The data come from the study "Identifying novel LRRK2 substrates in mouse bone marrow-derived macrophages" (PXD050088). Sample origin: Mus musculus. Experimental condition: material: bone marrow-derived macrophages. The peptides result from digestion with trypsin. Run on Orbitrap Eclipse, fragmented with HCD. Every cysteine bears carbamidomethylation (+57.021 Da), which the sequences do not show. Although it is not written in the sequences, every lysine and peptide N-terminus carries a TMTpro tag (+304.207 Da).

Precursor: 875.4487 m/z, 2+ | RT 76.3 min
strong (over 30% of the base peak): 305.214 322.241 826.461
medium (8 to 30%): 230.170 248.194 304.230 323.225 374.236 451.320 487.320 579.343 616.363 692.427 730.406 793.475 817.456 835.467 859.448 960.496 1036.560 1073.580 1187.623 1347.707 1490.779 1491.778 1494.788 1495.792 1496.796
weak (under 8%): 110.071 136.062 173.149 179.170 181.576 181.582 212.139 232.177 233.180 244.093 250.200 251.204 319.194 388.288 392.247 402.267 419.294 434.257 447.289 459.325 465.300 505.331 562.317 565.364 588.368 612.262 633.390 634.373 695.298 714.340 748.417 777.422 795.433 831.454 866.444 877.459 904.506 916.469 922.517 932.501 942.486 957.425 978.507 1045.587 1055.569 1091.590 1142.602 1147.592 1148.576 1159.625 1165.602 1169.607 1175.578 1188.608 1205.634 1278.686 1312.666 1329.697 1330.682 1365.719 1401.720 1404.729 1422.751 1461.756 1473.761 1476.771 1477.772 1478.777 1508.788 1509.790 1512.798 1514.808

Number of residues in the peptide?
Residue count: 9.

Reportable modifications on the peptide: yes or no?
Yes; phosphorylation on S2.

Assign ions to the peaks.
y(1) +K 451.320
y(2) +N 565.364
y(4) +LD 793.475
y(5) +E 922.517
y(7) +QD 1165.602
b(5) 957.425
y(5)-H2O 904.506
y(7)-H2O 1147.592
y(7)-NH3 1148.576
b(2)-H3PO4 487.320
b(4)-H3PO4 730.406
b(5)-H3PO4 859.448
parent-H3PO4²⁺ 826.461
parent-H2O²⁺ 866.444
tag ion 305.214

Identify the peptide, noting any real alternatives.
IS[Phospho]QDELDNK, 90%; S[Phospho]IQDELDNK, 10%